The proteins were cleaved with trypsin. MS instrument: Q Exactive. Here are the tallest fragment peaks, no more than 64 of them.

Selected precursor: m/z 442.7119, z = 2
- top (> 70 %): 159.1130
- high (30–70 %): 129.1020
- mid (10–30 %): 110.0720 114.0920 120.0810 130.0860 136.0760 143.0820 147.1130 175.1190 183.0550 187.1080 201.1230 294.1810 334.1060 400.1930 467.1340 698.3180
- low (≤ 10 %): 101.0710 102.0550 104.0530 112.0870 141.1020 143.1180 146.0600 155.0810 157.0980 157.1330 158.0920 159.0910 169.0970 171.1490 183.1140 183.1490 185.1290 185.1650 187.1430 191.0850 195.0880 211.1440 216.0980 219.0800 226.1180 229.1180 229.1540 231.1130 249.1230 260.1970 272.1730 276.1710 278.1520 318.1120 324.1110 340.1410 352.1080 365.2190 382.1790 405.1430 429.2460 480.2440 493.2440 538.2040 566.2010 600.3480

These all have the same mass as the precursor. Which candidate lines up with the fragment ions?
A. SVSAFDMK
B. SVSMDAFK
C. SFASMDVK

Candidate B. Totals of matched b and y ions: 4 for A, 6 for B and 1 for C.

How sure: 99%
Fragment matches: y1+ = 147.1130; y2+ = 294.1810; y3+ = 365.2190; y4+ = 480.2440; y6+ = 698.3180; b2+ = 187.1080; y1-H2O+ = 129.1020; y1-NH3+ = 130.0860; y2-H2O+ = 276.1710; b2-H2O+ = 169.0970; a2+ = 159.1130; internal-MDA = 318.1120; internal-SMD = 334.1060; internal-SMDA = 405.1430; M immonium = 104.0530; F immonium = 120.0810